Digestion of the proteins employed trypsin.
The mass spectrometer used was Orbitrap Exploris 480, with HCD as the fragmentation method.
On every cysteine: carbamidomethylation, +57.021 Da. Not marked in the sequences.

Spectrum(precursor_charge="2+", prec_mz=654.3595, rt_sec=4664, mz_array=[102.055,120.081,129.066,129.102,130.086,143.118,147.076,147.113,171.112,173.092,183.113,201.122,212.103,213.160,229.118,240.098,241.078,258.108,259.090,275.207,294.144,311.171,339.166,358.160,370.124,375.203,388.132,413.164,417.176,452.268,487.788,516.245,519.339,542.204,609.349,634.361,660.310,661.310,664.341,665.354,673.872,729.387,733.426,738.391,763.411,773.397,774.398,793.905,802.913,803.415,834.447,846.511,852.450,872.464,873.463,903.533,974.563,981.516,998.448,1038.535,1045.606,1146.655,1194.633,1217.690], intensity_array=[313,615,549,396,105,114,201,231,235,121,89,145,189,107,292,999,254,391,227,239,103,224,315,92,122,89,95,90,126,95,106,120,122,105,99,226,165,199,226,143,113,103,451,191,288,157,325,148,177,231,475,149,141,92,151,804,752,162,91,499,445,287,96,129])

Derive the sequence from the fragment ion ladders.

The 2+ precursor at m/z 654.3595 corresponds to a neutral mass of 1306.704 Da.

The y ions, taken from the C-terminus, build up from water plus a proton (19.018):
y1 147.113: +128.095 = K
y ion 664.341: +517.228 = a stretch that the mass alone does not identify
y ion 763.411: +99.070 = V
y ion 834.447: +71.036 = A
y ion 981.516: +147.069 = F
y ion 1038.535: +57.019 = G
y ion 1194.633: +156.098 = tentatively R, or G + V, order unknown
Step from the last y ion to MH+: 113.08 = L/I

b fragments, read from the N-terminus, starting with one proton (1.007):
b2 171.112: +170.105 = tentatively A + V, or G + L/I, order unknown
b ion 872.464: +701.352 = a stretch that the mass alone does not identify

Joining the ladders at b 171.112 and y 1194.633: 57.03 = G
Joining the ladders at b 171.112 and y 1038.535: 99.07 = V
Joining the ladders at b 872.464 and y 664.341: 228.09 = tentatively M + P, or N + N, order unknown
Joining the ladders at b 872.464 and y 147.113: 289.14 = a stretch that the mass alone does not identify

Reading, N- to C-terminus: LGVGFAV<gap 228.09><gap 289.14>K (unresolved stretches are given as masses). L = Leu or Ile.

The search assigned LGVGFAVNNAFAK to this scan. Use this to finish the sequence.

NN weighs 228.086, for the gap of 228.09.
AFA weighs 289.143, for the gap of 289.14.
Whole peptide: calculated 1306.703 Da, measured 1306.704.

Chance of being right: 99%
Labelled peaks:
120.08: imm. F
129.10: y1-18
130.09: y1-17
143.12: a2
147.11: y1
171.11: b2
201.12: y2-17
375.20: int(VGFA)
664.34: y6
763.41: y7
834.45: y8
872.46: b9
981.52: y9
1038.54: y10
1194.63: y12
Further peaks fit a co-eluting peptide: EQVEEEATAAGIVDMIKK, 3+, precursor 654.33. Ions: b2 258.11, y2 275.21, y5 634.36, y6 733.43, y7 846.51, y8 903.53, y10 1045.61, y11 1146.66, y12 1217.69